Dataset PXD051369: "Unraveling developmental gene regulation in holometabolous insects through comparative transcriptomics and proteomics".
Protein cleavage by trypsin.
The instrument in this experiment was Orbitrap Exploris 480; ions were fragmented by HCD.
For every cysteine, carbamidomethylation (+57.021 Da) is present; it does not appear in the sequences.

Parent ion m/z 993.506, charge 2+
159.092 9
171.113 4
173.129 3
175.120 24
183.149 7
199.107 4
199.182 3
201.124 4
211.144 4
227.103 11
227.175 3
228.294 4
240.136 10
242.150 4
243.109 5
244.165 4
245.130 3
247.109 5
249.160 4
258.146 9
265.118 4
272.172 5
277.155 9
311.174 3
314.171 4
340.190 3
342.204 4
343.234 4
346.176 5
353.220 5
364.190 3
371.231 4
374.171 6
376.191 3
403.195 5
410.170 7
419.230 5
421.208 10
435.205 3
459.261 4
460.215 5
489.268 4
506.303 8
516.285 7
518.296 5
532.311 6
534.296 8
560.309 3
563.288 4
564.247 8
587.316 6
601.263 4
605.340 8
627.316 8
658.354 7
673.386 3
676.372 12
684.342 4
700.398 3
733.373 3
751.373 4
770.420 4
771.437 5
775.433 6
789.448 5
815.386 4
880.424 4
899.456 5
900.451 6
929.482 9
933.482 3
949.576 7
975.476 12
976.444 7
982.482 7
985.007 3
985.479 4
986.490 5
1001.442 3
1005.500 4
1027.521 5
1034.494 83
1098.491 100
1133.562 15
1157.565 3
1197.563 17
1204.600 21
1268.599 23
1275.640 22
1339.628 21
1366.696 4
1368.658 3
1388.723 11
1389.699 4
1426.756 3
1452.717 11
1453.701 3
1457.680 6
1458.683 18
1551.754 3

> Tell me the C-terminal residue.
It is arginine (R).

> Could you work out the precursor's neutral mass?
Taking the proton mass 1.00728 off the m/z and then multiplying by 2 gives 1984.997 Da.

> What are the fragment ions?
y1 +R (175.120), y7 (815.386), y9 +GE (1001.442), y10 +P (1098.491), y11 +V (1197.563), y12 +A (1268.599), y13 +A (1339.628), y14 +L (1452.717), b2 +IG (171.113), b3 +S (258.146), b4 +L (371.231), b5 +Y (534.296), b8 +LAA (789.448), y7-CH4SO (751.373), y8-CH4SO (880.424), y10-CH4SO (1034.494), y11-CH4SO (1133.562), y12-CH4SO (1204.600), y13-CH4SO (1275.640), y14-CH4SO (1388.723), y17-H2O++ (899.456), b3-H2O (240.136), b4-H2O (353.220), b5-H2O (516.285), b7-H2O (700.398), b8-H2O (771.437), a4 (343.234), a5 (506.303), parent-NH3++ (985.007), AAV internal (242.150), SLY-H2O internal (346.176), SLY internal (364.190), YLAA internal (419.230), GSLY internal (421.208)

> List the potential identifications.
IGSLYLAAVPGEFTTM(+15.99)SGR
Confidence: 99%
Alternatives: none

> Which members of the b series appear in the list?
b2, b3, b4, b5 and b8.

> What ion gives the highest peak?
m/z 1098.491 represents y10, namely the last 10 residues (PGEFTTMSGR), charge 1+.

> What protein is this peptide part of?
Neutral ceramidase (A0A8R2HNY3), residues 457 to 475 (shared; other genes: 1).